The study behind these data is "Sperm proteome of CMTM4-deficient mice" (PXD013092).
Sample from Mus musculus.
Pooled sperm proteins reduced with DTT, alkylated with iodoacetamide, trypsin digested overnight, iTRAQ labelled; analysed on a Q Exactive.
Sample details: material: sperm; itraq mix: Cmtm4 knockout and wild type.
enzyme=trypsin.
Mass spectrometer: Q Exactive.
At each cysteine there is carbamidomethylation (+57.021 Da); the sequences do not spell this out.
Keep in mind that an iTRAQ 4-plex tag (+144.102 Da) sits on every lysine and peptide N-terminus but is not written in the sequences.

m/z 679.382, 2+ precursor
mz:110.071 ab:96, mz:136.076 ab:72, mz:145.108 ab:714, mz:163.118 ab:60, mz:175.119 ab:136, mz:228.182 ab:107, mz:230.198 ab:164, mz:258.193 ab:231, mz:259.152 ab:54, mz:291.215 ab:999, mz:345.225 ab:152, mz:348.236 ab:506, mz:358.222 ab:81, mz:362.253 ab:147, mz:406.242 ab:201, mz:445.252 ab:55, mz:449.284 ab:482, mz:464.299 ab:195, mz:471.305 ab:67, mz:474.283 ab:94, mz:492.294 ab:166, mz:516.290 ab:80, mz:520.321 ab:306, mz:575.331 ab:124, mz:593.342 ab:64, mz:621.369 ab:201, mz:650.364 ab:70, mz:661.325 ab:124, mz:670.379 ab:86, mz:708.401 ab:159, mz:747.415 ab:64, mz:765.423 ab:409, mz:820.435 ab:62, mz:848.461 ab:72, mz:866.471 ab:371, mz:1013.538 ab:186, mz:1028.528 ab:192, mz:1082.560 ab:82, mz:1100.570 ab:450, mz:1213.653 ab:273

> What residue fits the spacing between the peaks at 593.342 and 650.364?
The interval measures 57.022 and matches glycine (G), residue mass 57.021.

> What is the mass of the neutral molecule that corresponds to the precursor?
1356.749 Da = 2 × (m/z − 1.00728).

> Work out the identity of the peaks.
291.22 [y1 +K] | 348.24 [y2 +G] | 449.28 [y3 +T] | 520.32 [y4 +A] | 621.37 [y5 +T] | 708.40 [y6 +S] | 765.42 [y7 +G] | 866.47 [y8 +T] | 1013.54 [y9 +F] | 1100.57 [y10 +S] | 258.19 [b1 +I] | 345.23 [b2 +S] | 492.29 [b3 +F] | 593.34 [b4 +T] | 650.36 [b5 +G] | 747.42 [y7-H2O] | 848.46 [y8-H2O] | 1082.56 [y10-H2O] | 474.28 [b3-H2O] | 575.33 [b4-H2O] | 820.44 [b7-H2O] | 230.20 [a1] | 464.30 [a3] | 670.38 [precursor-H2O++] | 145.11 [cleaved tag]

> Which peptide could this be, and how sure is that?
ISFTGSTATGK
How sure: 0.99

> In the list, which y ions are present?
y1, y2, y3, y4, y5, y6, y7, y8, y9 and y10.

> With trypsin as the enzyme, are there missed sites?
It has none.